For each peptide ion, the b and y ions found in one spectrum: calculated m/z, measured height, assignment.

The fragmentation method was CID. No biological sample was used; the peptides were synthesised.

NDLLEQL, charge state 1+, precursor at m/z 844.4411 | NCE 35
260.160 2 y2
343.161 42 b3
389.203 13 y3
456.245 38 b4
502.287 15 y4
585.288 82 b5
615.371 11 y5
713.346 100 b6
730.398 3 y6

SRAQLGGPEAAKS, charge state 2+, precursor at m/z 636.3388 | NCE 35
234.145 5 y2
244.140 2 b2
305.182 2 y3
315.178 5 b3
358.682 1 y8++
376.219 4 y4
384.212 2 b8++
443.236 8 b4
448.733 4 b9++
479.254 2 y10++
484.251 15 b10++
505.262 2 y5
514.772 2 y11++
519.770 9 b11++
556.320 28 b5
583.817 11 b12++
592.823 25 y12++
602.314 3 y6
613.342 16 b6
659.336 4 y7
670.363 9 b7
716.357 7 y8
767.416 2 b8
829.441 16 y9
896.458 27 b9
957.500 5 y10
967.496 27 b10
1028.537 3 y11
1038.533 100 b11

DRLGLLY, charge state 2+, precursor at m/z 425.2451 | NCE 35
182.081 52 y1
272.135 6 b2
278.166 1 b5++
295.165 14 y2
334.708 7 b6++
385.219 2 b3
408.249 4 y3
442.241 2 b4
555.325 18 b5
578.355 6 y5
668.409 100 b6

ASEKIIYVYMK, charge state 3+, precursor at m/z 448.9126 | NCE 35
147.113 3 y1
159.076 6 b2
221.112 3 y3++
265.153 3 b5++
270.646 21 y4++
278.153 7 y2
288.119 2 b3
321.695 23 b6++
352.178 68 y5++
403.226 32 b7++
408.720 17 y6++
416.214 11 b4
441.217 81 y3
465.262 2 y7++
529.298 55 b5
534.292 5 b9++
540.285 69 y4
593.831 65 y9++
637.347 67 y10++
642.382 100 b6
703.348 82 y5
805.445 31 b7
816.432 3 y6
904.514 3 b8
929.516 1 y7

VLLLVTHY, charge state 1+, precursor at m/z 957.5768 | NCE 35
319.140 32 y2
326.244 9 b3
420.188 78 y3
439.328 18 b4
519.256 42 y4
538.396 18 b5
632.340 26 y5
639.444 21 b6
745.424 25 y6
776.503 100 b7
858.508 4 y7

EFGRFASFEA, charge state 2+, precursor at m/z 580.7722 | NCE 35
219.098 18 y2
277.118 42 b2
334.140 2 b3
366.166 27 y3
398.193 6 b7++
414.206 3 y7++
442.717 6 y8++
453.198 30 y4
471.727 20 b8++
490.241 14 b4
516.251 64 y9++
524.235 20 y5
536.248 100 b9++
637.309 12 b5
671.304 15 y6
708.346 47 b6
795.378 30 b7
827.405 8 y7
884.426 18 y8
942.447 44 b8

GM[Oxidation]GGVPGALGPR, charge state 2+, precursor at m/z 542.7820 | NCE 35
205.064 2 b2
319.107 4 b4
329.193 5 y3
334.198 8 y7++
418.175 44 b5
442.277 2 y4
570.336 2 y6
643.287 2 b8
667.389 100 y7
756.371 4 b9
766.457 2 y8
823.478 2 y9
880.500 12 y10

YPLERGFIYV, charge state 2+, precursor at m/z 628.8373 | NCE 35
261.123 4 b2
281.150 42 y2
374.207 3 b3
394.234 3 y3
432.224 4 b7++
488.766 42 b8++
498.779 2 y8++
503.250 3 b4
541.302 2 y4
547.306 37 y9++
570.298 38 b9++
598.324 1 y5
659.351 6 b5
716.373 3 b6
754.425 5 y6
863.441 18 b7
883.467 10 y7
976.525 100 b8
996.551 18 y8
1093.604 4 y9
1139.588 7 b9

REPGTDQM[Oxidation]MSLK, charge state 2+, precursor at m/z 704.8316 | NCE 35
260.197 6 y2
286.151 24 b2
347.229 10 y3
434.699 1 y7++
440.225 3 b4
466.201 7 b8++
478.269 9 y4
485.223 2 y8++
531.721 6 b9++
541.273 3 b5
562.260 4 y10++
575.237 10 b10++
625.305 5 y5
626.781 2 y11++
631.779 5 b11++
656.300 100 b6
753.363 42 y6
784.358 11 b7
868.390 5 y7
931.394 11 b8
969.438 1 y8
1062.434 12 b9
1123.512 25 y10
1149.466 16 b10
1252.555 5 y11
1262.550 30 b11

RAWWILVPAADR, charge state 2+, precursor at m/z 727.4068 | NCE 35
290.146 1 y2
361.183 1 y3
414.225 3 b3
432.220 1 y4
511.800 3 b8++
529.273 31 y5
582.837 1 b10++
600.304 8 b4
613.838 2 y10++
628.341 14 y6
640.351 1 b11++
649.356 6 y11++
713.388 12 b5
741.425 18 y7
826.472 25 b6
854.509 19 y8
925.541 77 b7
1040.589 15 y9
1093.630 7 b9
1164.668 6 b10
1226.668 17 y10
1279.695 100 b11
1297.705 25 y11